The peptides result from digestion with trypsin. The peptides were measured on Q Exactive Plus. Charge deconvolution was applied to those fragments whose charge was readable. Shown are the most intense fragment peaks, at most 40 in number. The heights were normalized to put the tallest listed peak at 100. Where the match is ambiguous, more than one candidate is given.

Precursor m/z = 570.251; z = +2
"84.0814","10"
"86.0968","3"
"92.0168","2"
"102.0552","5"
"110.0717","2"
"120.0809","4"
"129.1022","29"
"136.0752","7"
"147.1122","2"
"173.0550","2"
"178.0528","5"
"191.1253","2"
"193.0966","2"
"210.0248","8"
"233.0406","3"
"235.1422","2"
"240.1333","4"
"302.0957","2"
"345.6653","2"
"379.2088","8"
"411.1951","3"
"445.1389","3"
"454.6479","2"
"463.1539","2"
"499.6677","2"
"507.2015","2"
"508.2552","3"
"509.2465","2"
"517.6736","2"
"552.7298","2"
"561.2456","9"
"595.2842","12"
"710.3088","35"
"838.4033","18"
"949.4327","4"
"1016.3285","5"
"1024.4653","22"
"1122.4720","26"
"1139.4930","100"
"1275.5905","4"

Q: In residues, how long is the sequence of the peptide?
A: Number of residues: 10.

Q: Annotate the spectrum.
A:
m/z 379.2088: y3+
m/z 508.2552: y4+
m/z 595.2842: y5+
m/z 710.3088: y6+
m/z 838.4033: y7+
m/z 1024.4653: y9+
m/z 173.0550: b2+
m/z 302.0957: b3+
m/z 411.1951: y7-NH3++
m/z 949.4327: y8-H2O+
m/z 561.2456: parent-H2O++
m/z 1139.4930: parent+
m/z 84.0814: immonium K-NH3
m/z 102.0552: immonium E
m/z 120.0809: immonium F

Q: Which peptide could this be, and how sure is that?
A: N(deam)GEKDSEFGR
Confidence: secure
Alternative assignments: none in contention

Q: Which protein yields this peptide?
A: Polysaccharide export protein (Fjoh_0353, A5FN31), residues 104 to 113.